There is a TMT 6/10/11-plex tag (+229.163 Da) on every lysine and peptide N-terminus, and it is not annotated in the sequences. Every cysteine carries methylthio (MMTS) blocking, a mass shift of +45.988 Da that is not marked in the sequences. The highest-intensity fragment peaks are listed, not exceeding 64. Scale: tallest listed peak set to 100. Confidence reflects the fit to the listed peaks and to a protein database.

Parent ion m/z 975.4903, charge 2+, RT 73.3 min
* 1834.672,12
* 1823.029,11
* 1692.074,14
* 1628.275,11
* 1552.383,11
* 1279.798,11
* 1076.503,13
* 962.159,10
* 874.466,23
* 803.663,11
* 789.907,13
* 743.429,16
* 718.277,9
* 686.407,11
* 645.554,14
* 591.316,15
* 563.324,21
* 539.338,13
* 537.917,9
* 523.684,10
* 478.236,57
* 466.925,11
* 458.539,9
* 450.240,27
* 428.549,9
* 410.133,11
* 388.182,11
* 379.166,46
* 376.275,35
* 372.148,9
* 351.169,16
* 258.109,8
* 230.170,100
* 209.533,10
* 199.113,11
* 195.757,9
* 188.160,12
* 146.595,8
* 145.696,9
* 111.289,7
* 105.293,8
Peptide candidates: {"CVINNQEMGFYK": "99%"}
Modified residues: only the fixed ones | Calculated mass: 1948.9615 Da | Precursor error: +2.3 ppm | Share of listed intensity explained: 60% | Neutral mass: 1948.966 Da | Order not fixed by the main ion series: N4-E7
What each peak is: 230.170 tag ion, 258.109 internal QE, 351.169 a1, 372.148 internal NQE, 376.275 y1, 379.166 b1, 450.240 a2, 478.236 b2, 539.338 y2, 563.324 a3, 591.316 b3, 686.407 y3, 743.429 y4, 874.466 y5, 1076.503 b7

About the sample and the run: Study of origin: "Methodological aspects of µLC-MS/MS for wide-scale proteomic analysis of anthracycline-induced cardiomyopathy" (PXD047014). Sample from Oryctolagus cuniculus. Experimental condition: strain: New Zealand White; material: left ventricular myocardium; tmt channels: daunorubicin-treated and saline control, 3 animals each. The peptides come from proteins digested with trypsin. Fragmentation: HCD; instrument: Q Exactive.